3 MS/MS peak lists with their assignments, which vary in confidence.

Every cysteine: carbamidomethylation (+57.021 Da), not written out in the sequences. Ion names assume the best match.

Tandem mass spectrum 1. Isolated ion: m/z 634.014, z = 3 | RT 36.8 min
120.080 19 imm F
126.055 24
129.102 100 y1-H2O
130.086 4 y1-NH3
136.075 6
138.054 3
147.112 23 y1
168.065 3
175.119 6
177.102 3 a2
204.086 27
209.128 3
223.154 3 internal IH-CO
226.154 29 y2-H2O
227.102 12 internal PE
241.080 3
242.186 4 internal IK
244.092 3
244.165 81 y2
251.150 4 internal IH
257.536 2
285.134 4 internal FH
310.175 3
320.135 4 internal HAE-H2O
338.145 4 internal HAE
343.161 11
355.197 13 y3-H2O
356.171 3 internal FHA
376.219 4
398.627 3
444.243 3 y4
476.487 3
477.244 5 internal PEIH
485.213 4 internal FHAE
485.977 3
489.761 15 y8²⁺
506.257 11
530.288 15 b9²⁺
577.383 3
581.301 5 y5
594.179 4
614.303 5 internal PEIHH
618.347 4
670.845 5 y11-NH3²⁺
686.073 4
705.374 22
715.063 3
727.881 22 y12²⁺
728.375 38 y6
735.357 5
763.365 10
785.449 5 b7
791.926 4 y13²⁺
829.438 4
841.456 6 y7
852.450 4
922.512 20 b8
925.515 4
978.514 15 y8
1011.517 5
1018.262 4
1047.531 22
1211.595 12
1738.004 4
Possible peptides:
1. FGIKPEIHHIFHAEPK (confidence 99%)

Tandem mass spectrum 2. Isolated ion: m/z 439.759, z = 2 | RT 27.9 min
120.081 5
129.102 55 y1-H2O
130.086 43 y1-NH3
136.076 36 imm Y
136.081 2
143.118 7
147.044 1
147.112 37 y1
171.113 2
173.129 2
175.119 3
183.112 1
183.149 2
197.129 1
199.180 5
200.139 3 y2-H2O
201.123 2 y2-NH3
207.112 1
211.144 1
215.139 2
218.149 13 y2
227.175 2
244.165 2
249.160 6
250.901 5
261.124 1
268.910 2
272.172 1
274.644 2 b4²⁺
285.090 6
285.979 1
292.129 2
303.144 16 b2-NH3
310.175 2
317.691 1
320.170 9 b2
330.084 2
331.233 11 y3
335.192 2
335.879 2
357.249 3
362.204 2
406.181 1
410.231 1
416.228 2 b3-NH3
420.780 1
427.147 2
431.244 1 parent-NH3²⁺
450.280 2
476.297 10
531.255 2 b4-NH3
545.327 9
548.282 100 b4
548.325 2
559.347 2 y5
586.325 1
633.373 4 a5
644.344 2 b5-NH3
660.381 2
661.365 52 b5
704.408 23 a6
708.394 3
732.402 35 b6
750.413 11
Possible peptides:
1. YRIDLAK (confidence 80%)

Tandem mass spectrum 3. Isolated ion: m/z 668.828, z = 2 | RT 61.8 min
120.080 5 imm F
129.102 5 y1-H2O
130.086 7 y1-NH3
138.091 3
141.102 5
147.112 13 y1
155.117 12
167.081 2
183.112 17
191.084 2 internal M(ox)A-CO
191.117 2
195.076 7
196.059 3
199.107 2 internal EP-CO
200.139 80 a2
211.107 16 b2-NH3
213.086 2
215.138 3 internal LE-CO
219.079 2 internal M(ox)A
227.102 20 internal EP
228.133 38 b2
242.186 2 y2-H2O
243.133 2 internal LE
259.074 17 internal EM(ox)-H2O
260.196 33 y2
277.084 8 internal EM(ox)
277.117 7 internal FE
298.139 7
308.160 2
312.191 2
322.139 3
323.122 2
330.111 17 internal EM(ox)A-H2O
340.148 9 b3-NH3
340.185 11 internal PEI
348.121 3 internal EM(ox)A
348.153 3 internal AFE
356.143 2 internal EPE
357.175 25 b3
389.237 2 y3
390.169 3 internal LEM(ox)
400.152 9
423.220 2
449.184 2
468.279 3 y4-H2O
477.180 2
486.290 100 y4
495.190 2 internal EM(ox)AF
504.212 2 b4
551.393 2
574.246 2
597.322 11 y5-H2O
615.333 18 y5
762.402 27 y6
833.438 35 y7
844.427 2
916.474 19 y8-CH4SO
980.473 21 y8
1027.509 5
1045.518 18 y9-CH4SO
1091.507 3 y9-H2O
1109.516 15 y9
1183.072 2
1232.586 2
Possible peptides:
1. NLEM(ox)AFEPEIK (confidence 99%)

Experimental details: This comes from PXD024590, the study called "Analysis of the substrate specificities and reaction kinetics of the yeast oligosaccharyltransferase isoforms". Material from Saccharomyces cerevisiae was analysed. The sample: strain: BY4742 derivative; material: purified oligosaccharyltransferase complex; genotype: OST3 complex only (ost6 deletion, OST3 overexpression, OST4-1D4 tag); extract: tryptic peptides, EndoH deglycosylated. Protease: trypsin. Precursors were fragmented using HCD; instrument: Q Exactive.